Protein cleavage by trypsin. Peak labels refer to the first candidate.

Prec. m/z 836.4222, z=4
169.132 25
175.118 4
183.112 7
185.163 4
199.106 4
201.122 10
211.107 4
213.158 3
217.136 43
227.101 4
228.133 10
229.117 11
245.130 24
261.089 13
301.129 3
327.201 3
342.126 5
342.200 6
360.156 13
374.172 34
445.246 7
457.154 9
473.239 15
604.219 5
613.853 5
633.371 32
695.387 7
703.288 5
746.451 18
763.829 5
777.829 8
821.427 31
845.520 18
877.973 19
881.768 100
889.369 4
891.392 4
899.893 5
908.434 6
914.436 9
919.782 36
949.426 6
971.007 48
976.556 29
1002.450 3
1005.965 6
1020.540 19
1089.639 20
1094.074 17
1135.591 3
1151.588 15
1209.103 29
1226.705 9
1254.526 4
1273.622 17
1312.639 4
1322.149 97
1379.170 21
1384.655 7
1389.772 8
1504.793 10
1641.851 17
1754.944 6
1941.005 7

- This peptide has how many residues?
  Residues: 27.

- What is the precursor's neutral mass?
  That works out to 3341.660 Da: (m/z − 1.00728) × 4.

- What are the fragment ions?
  175.118 (y1), 185.163 (VI-CO internal), 199.106 (PT internal), 201.122 (EV-CO internal), 211.107 (EV-H2O internal), 213.158 (VI internal), 217.136 (a2), 227.101 (PE internal), 228.133 (IN internal), 229.117 (EV internal), 245.130 (b2), 261.089 (ME internal), 301.129 (YH internal), 327.201 (VIN internal), 342.126 (PED internal), 342.200 (EVI internal), 360.156 (MEV internal), 374.172 (b3), 445.246 (a4), 457.154 (PEDD internal), 473.239 (b4), 604.219 (PEDDF internal), 613.853 (y10++), 633.371 (y5), 695.387 (y11++), 703.288 (PEDDFV internal), 746.451 (y6), 821.427 (y13++), 845.520 (y7), 877.973 (y14++), 881.768 (y21+++), 919.782 (y22+++), 971.007 (y15++), 976.556 (y8), 1020.540 (y16++), 1089.639 (y9), 1094.074 (y17++), 1151.588 (y18++), 1209.103 (y19++), 1226.705 (y10), 1273.622 (y20++), 1322.149 (y21++), 1379.170 (y22++), 1389.772 (y11), 1504.793 (y12), 1641.851 (y13), 1754.944 (y14), 1941.005 (y15)

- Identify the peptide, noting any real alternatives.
  IMEVINPEDDFVWIHDYHLMVLPTFLR
Probability: 99%

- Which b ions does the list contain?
  b2, b3 and b4.

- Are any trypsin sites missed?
  No site was missed.

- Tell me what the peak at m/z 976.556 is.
  The peak at m/z 976.556 is the ion y8, which here means the last 8 residues (MVLPTFLR), charge 1+.

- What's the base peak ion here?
  The ion y21+++ accounts for m/z 881.768: the last 21 residues (PEDDFVWIHDYHLMVLPTFLR), charge 3+.